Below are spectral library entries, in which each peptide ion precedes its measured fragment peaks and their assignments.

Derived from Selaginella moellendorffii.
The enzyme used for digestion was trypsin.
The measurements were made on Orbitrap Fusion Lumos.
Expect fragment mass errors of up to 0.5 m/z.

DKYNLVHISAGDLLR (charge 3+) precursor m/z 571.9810
401.35 : 152 [y3]
426.57 : 80
427.46 : 65
435.96 : 184 [b7^2+]
440.63 : 148
441.41 : 74
478.53 : 149
489.62 : 63
491.57 : 198 [y9^2+]
492.44 : 173
497.26 : 98
498.16 : 90
504.32 : 64 [b4-NH3]
514.89 : 92
521.43 : 63 [b4]
527.09 : 113
533.93 : 428 [y14^3+]
535.14 : 70
535.98 : 138 [b9^2+]
537.10 : 116
540.73 : 101
548.89 : 70
553.37 : 131
554.39 : 358
555.40 : 82
556.52 : 72
559.68 : 246
560.61 : 330
561.38 : 69
562.30 : 228
563.19 : 413
563.92 : 157
604.53 : 66
644.58 : 126 [y6]
654.70 : 241 [y12^2+]
657.54 : 113 [b12^2+]
658.31 : 99
664.92 : 70
700.14 : 108
717.44 : 68
718.57 : 90
719.77 : 67
726.85 : 105
731.58 : 608 [y7]
732.60 : 215 [y7 isotope]
733.66 : 124
734.65 : 72
736.19 : 1000 [y13^2+]
737.14 : 210
744.70 : 99
749.76 : 83
750.66 : 128
766.49 : 110
782.96 : 79
831.65 : 74
832.69 : 103
833.68 : 82
844.71 : 194 [y8]
845.70 : 63 [y8 isotope]
865.66 : 182
866.60 : 88
870.70 : 136 [b7]
871.68 : 80 [b7 isotope]
917.74 : 99
Certainty: secure, 99%

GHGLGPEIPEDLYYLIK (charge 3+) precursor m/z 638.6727
367.45 : 25
372.34 : 12
373.37 : 16
381.41 : 95 [b8^2+]
430.07 : 17
494.56 : 18
529.61 : 104
530.47 : 48
536.55 : 23 [y4]
552.09 : 17
568.69 : 12
577.68 : 1000 [y9^2+]
578.64 : 116
586.29 : 33
587.09 : 16
590.82 : 17
608.64 : 59 [b12^2+]
621.55 : 13
625.78 : 17
626.82 : 28
629.65 : 51
630.53 : 23
648.50 : 66 [b7]
649.54 : 30 [b7 isotope]
690.17 : 57
699.69 : 37 [y5]
700.62 : 12 [y5 isotope]
732.61 : 20
733.61 : 22
741.57 : 17
743.56 : 23 [b8-H2O]
760.77 : 14
761.55 : 422 [b8]
762.52 : 183 [b8 isotope]
763.48 : 39
771.68 : 27 [b14^2+]
812.75 : 16
819.50 : 21
828.25 : 74 [b15^2+]
829.06 : 22
836.63 : 13
837.66 : 14
844.68 : 17
845.70 : 36
846.74 : 13
848.13 : 18
854.61 : 18
855.61 : 27
856.69 : 14
883.88 : 16
884.88 : 100 [b16^2+]
885.69 : 29
927.76 : 24 [y7]
928.81 : 15 [y7 isotope]
944.79 : 15
1056.83 : 23 [y8]
1057.83 : 37
1058.78 : 23
1059.79 : 14
1101.92 : 24
1102.95 : 13
1153.82 : 145 [y9]
1154.85 : 86 [y9 isotope]
1155.82 : 38
Certainty: secure, 99%